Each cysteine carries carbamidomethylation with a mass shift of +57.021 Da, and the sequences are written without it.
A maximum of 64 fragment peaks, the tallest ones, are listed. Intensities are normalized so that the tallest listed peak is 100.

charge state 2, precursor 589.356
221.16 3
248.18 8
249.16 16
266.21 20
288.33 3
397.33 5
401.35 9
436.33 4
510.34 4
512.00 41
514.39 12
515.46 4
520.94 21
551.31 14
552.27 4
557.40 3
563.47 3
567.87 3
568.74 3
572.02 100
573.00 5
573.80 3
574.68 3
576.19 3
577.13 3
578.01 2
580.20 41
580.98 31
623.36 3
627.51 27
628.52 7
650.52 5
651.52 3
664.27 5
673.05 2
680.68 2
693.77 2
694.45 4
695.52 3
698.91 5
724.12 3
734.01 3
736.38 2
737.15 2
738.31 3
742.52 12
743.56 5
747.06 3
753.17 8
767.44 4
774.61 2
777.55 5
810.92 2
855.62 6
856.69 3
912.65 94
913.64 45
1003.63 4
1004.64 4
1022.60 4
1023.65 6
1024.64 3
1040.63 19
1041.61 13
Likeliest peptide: HQGLDIILIR, probability 0.99
Monoisotopic mass: 1176.6979 Da | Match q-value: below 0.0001 | Order taken from the database: none
Matched peaks: {"b2-H2O+": 248.18, "b2-NH3+": 249.16, "b2+": 266.21, "y2+": 288.33, "y3+": 401.35, "b4+": 436.33, "y9-H2O++": 512.00, "y4+": 514.39, "y4+ iso1": 515.46, "y9++": 520.94, "b5+": 551.31, "b5+ iso1": 552.27, "p-H2O++": 580.20, "y5+": 627.51, "y5+ iso1": 628.52, "y6+": 742.52, "y6+ iso1": 743.56, "b7+": 777.55, "y7+": 855.62, "y7+ iso1": 856.69, "y8+": 912.65, "y8+ iso1": 913.64, "b9+": 1003.63, "y9-H2O+": 1022.60, "y9-NH3+": 1023.65, "y9-NH3+ iso1": 1024.64, "y9+": 1040.63, "y9+ iso1": 1041.61}

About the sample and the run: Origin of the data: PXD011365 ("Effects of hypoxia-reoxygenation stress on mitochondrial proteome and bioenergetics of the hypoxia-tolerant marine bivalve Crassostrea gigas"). The analysed material came from Magallana gigas. Sample details: material: gill mitochondria; extract: phosphoprotein-enriched mitochondrial proteins. The enzyme used for digestion was trypsin. Fragment tolerance: 0.5 m/z.